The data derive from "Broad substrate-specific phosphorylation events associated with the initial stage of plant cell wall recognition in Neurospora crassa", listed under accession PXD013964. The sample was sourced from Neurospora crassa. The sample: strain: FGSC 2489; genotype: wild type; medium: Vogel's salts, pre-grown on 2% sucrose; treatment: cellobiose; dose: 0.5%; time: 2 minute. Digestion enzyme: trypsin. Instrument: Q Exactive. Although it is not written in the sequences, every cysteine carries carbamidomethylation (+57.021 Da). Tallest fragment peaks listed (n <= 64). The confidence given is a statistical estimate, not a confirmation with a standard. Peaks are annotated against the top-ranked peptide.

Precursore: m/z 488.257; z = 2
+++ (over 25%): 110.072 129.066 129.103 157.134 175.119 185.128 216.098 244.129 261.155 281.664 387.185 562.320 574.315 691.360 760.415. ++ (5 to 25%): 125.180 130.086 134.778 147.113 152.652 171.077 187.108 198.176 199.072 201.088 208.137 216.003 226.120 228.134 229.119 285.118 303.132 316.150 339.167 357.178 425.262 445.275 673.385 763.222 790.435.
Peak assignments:
- y1 +K, 147.113
- y2 +N, 261.155
- y4 +AI, 445.275
- y5 +E, 574.315
- y6 +V, 673.385
- y7 +S, 760.415
- b2 +TN, 216.098
- b3 +S, 303.132
- y1-H2O, 129.103
- y1-NH3, 130.086
- y2-NH3, 244.129
- b2-NH3, 199.072
- b3-H2O, 285.118
- SVE internal, 316.150
- SVEA internal, 387.185
ID: TNSVEAINK (0.99)
Modified residues: none; Calculated mass: 974.5033 Da; Explained intensity: 42%; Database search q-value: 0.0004; Protein: Pyruvate kinase (ace-8, Q7RVA8); Position in protein: 44-52